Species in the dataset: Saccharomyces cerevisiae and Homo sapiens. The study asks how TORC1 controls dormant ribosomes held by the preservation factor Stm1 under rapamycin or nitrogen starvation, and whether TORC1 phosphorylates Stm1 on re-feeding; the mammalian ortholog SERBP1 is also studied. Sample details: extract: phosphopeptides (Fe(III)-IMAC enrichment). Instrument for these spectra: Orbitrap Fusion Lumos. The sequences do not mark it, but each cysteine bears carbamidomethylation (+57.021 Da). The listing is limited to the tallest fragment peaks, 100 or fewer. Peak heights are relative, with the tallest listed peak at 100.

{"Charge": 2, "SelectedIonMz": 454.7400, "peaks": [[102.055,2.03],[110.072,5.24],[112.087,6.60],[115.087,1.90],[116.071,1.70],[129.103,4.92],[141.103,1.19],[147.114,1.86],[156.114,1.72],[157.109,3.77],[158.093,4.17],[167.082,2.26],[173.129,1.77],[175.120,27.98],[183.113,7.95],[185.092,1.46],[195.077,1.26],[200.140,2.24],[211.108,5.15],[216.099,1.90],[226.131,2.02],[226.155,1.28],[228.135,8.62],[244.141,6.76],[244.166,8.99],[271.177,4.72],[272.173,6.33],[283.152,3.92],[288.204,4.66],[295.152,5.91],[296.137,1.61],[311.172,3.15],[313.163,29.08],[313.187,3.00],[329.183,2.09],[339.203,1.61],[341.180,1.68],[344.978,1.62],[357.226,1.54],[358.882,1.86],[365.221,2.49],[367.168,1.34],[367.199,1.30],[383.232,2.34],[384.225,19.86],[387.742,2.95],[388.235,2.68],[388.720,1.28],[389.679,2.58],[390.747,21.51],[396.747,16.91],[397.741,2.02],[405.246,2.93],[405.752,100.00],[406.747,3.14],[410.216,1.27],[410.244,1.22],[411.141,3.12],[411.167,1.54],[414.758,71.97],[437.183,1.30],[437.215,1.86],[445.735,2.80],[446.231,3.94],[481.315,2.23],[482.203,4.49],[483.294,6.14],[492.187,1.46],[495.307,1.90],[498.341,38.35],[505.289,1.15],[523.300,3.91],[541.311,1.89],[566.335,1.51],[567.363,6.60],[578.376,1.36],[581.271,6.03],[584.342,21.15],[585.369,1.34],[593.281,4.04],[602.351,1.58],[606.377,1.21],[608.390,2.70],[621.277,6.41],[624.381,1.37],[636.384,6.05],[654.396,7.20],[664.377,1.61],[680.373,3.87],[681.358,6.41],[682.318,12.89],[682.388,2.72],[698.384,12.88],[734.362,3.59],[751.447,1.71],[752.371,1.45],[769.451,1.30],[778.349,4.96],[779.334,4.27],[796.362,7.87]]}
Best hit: KAAAKPS[Phospho]R 99%
Monoisotopic mass: 907.4641 Da | Precursor error: +1.5 ppm | Share of listed intensity explained: 30%
Identified fragments:
mz,ion
405.75,parent-H3PO4^2
175.12,y1
183.11,b2-NH3
244.14,y2-H3PO4
112.09,R-NH3 immonium
567.36,b6
621.28,y5-NH3
636.38,b7-H3PO4
271.18,b3
158.09,y1-NH3
446.23,parent-NH3^2
157.11,y1-H2O
734.36,b7
445.74,parent-H2O^2
200.14,b2